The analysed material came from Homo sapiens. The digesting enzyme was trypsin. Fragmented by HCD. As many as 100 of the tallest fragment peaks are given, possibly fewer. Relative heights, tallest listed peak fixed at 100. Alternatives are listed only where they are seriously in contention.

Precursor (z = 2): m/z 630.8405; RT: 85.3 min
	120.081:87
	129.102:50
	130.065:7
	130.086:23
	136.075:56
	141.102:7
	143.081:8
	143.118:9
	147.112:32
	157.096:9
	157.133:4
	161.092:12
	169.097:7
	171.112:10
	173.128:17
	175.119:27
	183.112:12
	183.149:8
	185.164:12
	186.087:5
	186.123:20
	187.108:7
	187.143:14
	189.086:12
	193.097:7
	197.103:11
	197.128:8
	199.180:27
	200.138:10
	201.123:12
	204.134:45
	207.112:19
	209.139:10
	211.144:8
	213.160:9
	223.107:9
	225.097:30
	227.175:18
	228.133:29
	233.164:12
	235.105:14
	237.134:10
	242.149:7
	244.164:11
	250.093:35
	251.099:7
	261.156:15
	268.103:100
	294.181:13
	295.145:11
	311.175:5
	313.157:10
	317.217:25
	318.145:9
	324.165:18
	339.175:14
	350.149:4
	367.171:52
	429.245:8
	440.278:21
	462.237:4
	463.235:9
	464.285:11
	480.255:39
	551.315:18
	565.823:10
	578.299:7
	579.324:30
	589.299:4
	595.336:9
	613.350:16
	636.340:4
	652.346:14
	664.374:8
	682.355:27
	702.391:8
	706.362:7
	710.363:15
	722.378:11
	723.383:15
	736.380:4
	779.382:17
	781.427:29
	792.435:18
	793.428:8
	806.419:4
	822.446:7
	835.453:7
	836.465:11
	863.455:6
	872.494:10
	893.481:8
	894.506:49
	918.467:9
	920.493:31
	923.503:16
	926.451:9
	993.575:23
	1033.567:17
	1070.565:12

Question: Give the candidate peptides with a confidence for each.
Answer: (carb)-SHVLVMSFIGK, 99%

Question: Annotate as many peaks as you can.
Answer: 268.103 = b2; 120.081 = imm F; 367.171 = b3; 129.102 = y1-H2O; 894.506 = y8; 204.134 = y2; 480.255 = b4; 250.093 = b2-H2O; 147.112 = y1; 579.324 = b5; 781.427 = y7; 682.355 = y6; 317.217 = y3; 130.086 = y1-NH3; 993.575 = y9; 186.123 = y2-H2O; 207.112 = internal-SF-CO; 551.315 = y5; 779.382 = b7-H2O; 710.363 = b6; 261.156 = internal-FI; 339.175 = a3; 235.105 = internal-SF; 185.164 = internal-VL-CO; 233.164 = internal-FI-CO; 464.285 = y4; 171.112 = internal-IG; 565.823 = y10++; 237.134 = internal-HV; 209.139 = internal-HV-CO; 318.145 = internal-VMS; 143.118 = internal-IG-CO; 926.451 = b8-H2O; 213.160 = internal-VL; 187.108 = y2-NH3

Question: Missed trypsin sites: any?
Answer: Zero.